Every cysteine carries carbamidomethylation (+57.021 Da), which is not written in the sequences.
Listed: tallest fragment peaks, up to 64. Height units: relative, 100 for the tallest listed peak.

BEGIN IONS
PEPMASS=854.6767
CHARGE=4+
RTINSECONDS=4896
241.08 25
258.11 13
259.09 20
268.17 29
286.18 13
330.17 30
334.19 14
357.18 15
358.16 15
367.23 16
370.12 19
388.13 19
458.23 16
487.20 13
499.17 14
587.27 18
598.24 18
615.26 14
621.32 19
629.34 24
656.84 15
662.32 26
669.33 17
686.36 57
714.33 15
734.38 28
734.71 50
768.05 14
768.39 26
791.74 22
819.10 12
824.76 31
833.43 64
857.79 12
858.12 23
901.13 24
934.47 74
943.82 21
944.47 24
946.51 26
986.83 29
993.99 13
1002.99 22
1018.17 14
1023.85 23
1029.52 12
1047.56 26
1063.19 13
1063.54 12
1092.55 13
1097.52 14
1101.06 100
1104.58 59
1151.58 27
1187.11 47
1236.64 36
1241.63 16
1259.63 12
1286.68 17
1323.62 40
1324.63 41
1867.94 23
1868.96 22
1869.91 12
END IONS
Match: TEVQEEEVVATPVHPTDLEAHGTLFGPGQATR [99%]
PTMs: none
Bonds covered: 19 of 31
Neutral mass: 3414.678 Da
Residues whose order the peaks leave open: T1-V3, P12-V13, P15-E19, P27-Q29, A30-R32
Labelled peaks: y6+ at 629.34, y7+ at 686.36, y8+ at 833.43, y9+ at 946.51, y10+ at 1047.56, y11+ at 1104.58, y12+ at 1241.63, y12++ at 621.32, y13++ at 656.84, y18+ at 1867.94, y18++ at 934.47, y19++ at 1002.99, y21++ at 1101.06, y21+++ at 734.38, y22++ at 1151.58, y22+++ at 768.05, y23++ at 1187.11, y23+++ at 791.74, y24++ at 1236.64, y24+++ at 824.76, y25+++ at 857.79, y27+++ at 943.82, y28+++ at 986.83, y29+++ at 1029.52, b3+ at 330.17, b4+ at 458.23, b5+ at 587.27, b29+++ at 1023.85, y7-NH3+ at 669.33, y19-H2O++ at 993.99, y21-NH3++ at 1092.55, internal EE-H2O at 241.08, internal QE at 258.11, internal EE at 259.09, internal PVH at 334.19, internal EVQ at 357.18, internal EEV at 358.16, internal EEE-H2O at 370.12, internal EEE at 388.13, internal EEEV at 487.20, y21+++ isotope at 734.71, y22+++ isotope at 768.39, y25+++ isotope at 858.12

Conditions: In terms of species, the sample is from Homo sapiens. Experimental condition: treatment: SP1 motif DNA; method: label-free. Protease for the digest: trypsin. Acquired with HCD fragmentation.